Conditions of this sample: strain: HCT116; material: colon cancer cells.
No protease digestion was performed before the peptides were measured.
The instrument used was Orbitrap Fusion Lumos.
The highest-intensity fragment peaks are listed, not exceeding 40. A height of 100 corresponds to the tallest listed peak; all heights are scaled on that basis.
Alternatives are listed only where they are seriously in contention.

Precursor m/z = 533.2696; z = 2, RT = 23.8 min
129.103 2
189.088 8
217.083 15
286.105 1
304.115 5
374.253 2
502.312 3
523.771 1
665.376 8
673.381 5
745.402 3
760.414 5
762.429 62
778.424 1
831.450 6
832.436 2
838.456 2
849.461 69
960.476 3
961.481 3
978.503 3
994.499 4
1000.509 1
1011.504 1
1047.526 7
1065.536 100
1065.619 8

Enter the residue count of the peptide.
9 residues in total.

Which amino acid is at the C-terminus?
A, alanine.

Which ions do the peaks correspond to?
1065.536 is prec; 849.461 is y7; 762.429 is y6; 217.083 is b2; 665.376 is y5; 189.088 is a2; 831.450 is y7-H2O; 304.115 is b3; 673.381 is internal PYQRK; 502.312 is y4; 978.503 is y8; 961.481 is y8-NH3; 745.402 is y6-NH3; 832.436 is y7-NH3; 374.253 is y3; 286.105 is b3-H2O

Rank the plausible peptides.
1. SESPYQRKA [99%]

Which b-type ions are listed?
b2 and b3.

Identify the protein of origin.
Importin-4 (IPO4, Q8TEX9), residues 363 to 371.

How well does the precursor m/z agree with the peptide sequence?
Expected m/z 533.2698; deviation -0.4 ppm.

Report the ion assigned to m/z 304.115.
m/z: 304.115 | Ion: b3 | Description: the first 3 residues (SES), charge 1+